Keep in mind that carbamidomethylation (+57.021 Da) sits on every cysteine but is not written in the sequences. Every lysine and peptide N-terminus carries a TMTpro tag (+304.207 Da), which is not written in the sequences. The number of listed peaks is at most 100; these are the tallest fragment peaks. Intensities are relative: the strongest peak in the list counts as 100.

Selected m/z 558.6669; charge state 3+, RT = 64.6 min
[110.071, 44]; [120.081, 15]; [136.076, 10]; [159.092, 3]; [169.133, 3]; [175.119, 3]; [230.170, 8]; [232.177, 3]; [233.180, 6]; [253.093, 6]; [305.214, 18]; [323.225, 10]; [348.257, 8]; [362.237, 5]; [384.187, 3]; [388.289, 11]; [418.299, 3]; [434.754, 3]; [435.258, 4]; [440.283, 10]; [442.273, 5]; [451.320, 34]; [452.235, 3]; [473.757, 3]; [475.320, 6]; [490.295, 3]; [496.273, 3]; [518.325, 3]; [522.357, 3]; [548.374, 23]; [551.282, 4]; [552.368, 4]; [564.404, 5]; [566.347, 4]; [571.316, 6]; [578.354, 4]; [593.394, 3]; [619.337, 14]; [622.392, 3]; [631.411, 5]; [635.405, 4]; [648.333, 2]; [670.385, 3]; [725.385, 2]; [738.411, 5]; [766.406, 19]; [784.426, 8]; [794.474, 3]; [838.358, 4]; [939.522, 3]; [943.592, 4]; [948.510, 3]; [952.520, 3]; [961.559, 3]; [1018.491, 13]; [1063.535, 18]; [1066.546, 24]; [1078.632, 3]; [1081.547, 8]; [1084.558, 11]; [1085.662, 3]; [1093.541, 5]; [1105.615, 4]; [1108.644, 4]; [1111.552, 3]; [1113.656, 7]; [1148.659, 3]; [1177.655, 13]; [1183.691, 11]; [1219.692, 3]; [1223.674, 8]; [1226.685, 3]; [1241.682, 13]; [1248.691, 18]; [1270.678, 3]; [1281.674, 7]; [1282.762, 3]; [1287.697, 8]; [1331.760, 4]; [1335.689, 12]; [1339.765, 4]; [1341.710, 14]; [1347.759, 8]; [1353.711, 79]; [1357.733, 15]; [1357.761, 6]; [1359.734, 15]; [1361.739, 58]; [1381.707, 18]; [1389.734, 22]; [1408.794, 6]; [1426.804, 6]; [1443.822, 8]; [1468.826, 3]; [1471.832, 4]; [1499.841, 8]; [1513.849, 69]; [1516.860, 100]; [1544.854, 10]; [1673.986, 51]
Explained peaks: none
Assignment: no peptide assigned
Measured neutral mass: 1672.979 Da

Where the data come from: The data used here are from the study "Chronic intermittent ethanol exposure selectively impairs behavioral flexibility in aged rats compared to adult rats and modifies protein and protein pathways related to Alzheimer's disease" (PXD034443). The sample was obtained from Rattus norvegicus. Recorded for this sample: material: hippocampus; time: aged (70 weeks old at start); tmt mix: ethanol gavage and water gavage rats; fraction: 5. Digestion: trypsin. Measured on Q Exactive HF.